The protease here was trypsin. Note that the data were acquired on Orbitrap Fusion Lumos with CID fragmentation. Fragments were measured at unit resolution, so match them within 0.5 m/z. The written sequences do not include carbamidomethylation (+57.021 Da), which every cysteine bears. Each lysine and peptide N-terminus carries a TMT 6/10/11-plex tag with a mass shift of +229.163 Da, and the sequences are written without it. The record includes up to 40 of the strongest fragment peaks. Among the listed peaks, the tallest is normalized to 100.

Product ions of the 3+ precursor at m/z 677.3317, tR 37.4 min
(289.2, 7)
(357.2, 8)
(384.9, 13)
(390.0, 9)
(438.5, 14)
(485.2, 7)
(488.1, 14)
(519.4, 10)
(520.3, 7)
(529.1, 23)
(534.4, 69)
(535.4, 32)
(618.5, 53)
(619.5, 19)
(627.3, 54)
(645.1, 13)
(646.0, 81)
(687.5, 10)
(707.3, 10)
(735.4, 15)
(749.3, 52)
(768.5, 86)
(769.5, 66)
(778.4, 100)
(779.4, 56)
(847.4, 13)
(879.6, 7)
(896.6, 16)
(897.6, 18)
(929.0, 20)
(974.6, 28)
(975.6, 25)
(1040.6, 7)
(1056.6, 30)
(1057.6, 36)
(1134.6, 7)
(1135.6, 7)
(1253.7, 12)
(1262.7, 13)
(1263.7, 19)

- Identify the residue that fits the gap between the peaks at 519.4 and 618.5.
  The distance between the peaks is 99.1, which fits the residue mass of valine (V), 99.1.

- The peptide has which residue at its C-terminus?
  The residue is arginine (R).

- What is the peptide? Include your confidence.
  #1 DSSVCPVCQPHPVYR 99%

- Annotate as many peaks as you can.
  384.9: y6++
390.0: b5++
438.5: b6++
488.1: b7++
519.4: b3
529.1: y8++
534.4: y4
535.4: y4 isotope
618.5: b4
619.5: b4 isotope
627.3: y10++
707.3: y11++
768.5: y6
778.4: b5
779.4: b5 isotope
879.6: y7-NH3
896.6: y7
974.6: b7
1056.6: y8
1134.6: b8
1262.7: b9

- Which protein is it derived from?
  DNA topoisomerase 3-alpha (TOP3A, Q13472), residues 701 to 715.